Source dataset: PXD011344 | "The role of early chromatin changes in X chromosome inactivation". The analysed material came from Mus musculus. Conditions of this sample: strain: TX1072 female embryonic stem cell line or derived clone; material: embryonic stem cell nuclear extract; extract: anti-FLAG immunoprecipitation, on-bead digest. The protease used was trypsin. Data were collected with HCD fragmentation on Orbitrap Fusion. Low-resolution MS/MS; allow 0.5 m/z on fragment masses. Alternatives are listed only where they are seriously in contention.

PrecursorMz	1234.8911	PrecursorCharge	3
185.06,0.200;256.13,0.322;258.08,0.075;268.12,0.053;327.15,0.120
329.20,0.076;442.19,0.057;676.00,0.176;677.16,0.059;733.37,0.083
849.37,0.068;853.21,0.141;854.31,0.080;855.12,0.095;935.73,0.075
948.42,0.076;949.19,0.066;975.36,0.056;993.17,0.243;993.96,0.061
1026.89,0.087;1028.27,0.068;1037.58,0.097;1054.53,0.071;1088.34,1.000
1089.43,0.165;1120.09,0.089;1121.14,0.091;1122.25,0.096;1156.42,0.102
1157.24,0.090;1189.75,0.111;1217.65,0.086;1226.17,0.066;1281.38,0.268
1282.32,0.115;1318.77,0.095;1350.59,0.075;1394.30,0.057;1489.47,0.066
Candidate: (ac)-AAAADPSTPASSGLSPKEEGELEDGEISDDDNSRSR
Chance of being right: 90%
Chemical formula: C148H236N44O67
Precursor mass error: +2.8 ppm
Matched intensity: 28%
Backbone bonds with an ion: 9 of 35
From protein: Zinc finger, C3H1-type containing (Zfc3h1, B2RT41)
Taxon: Mus musculus
Order not fixed by the main ion series: A1-A2, P6-S7, P9-E23, G25-D29, D30-R36
Assignments:
* 256.13 = b3
* 993.17 = y28+++
* 185.06 = b2
* 676.00 = y12++
* 327.15 = b4
* 1026.89 = y29+++
* 733.37 = y13++
* 1350.59 = y12
* 849.37 = y7
* 442.19 = b5